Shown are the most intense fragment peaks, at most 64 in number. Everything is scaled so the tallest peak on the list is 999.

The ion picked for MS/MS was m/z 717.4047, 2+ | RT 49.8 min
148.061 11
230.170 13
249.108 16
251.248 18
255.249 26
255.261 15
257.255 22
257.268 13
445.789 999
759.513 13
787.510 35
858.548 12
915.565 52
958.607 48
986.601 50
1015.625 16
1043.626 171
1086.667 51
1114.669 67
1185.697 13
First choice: [+229.1629]-K[+229.1629]AEAGAGAATE
Est. probability: 99%
Mods: a TMT 6/10/11-plex tag on the N-terminus and a TMT 6/10/11-plex tag on K1
Theoretical neutral mass: 1432.7928 Da
Explained intensity: 34%
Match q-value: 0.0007
Organism: Cyprinodon variegatus
Specificity: one end was not made by the enzyme
Stretches of unproven order: K1-E3
What each peak is: 148.061: y1+; 249.108: y2+; 787.510: b3+; 858.548: b4+; 915.565: b5+; 986.601: b6+; 1043.626: b7+; 1114.669: b8+; 1185.697: b9+; 759.513: a3+; 958.607: a6+; 1015.625: a7+; 1086.667: a8+; 230.170: whole tag

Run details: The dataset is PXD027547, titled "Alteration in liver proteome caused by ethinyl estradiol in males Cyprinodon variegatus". This sample is of Cyprinodon variegatus origin. Experimental condition: run type: fraction series; material: liver; sex: male; TMT mix: 5 ethinyl estradiol 100 ng/L pools and 5 solvent control (DMSO) pools; time: 7 days exposure. The digestion used trypsin. Spectra were acquired on LTQ Orbitrap Elite.